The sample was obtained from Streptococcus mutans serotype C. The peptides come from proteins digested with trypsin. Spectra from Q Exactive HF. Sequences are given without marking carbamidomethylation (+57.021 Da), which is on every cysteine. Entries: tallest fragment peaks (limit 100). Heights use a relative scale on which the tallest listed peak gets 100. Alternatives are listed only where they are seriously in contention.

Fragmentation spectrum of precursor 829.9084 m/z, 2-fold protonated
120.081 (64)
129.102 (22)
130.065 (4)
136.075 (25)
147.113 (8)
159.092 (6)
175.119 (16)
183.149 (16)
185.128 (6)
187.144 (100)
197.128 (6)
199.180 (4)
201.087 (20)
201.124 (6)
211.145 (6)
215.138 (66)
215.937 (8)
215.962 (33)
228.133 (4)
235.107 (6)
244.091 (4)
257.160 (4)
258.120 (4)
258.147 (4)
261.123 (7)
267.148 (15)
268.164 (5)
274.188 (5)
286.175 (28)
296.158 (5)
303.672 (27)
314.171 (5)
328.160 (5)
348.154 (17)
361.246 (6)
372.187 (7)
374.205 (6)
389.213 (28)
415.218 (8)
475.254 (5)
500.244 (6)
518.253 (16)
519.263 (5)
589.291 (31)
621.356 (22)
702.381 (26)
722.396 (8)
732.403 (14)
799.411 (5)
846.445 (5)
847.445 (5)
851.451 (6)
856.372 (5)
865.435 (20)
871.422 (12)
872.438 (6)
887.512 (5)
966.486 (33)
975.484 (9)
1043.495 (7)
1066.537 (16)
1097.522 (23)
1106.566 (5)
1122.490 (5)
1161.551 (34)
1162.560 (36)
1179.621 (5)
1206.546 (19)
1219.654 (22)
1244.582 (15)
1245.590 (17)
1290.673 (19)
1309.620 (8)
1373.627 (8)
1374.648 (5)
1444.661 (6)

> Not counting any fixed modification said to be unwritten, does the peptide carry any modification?
No.

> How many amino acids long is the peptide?
A total of 14 residues.

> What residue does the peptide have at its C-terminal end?
It is lysine (K).

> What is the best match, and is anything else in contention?
TLAEFMTYLAENQK
Reliability: firm, 99%

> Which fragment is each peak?
120.081,F immonium
129.102,y1-H2O
136.075,Y immonium
147.113,y1
185.128,int(LA)
187.144,a2
197.128,b2-H2O
201.087,int(AE)
215.138,b2
244.091,int(EN)
257.160,y2-H2O
258.147,y2-NH3
268.164,b3-H2O
286.175,b3
296.158,int(LAE-H2O)
314.171,int(LAE)
348.154,int(AEF)
372.187,y3-NH3
389.213,y3
415.218,b4
500.244,y4-H2O
518.253,y4
589.291,y5
702.381,y6
865.435,y7
966.486,y8
1097.522,y9
1244.582,y10
1245.590,y10 iso1
1373.627,y11
1444.661,y12

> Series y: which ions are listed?
y1, y3, y4, y5, y6, y7, y8, y9, y10, y11 and y12.

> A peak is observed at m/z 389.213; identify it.
m/z 389.213 is identified as y3, representing the last 3 residues (NQK), charge 1+.

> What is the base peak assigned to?
The ion observed at m/z 187.144 is a2. It represents the first 2 residues (TL), charge 1+, minus CO.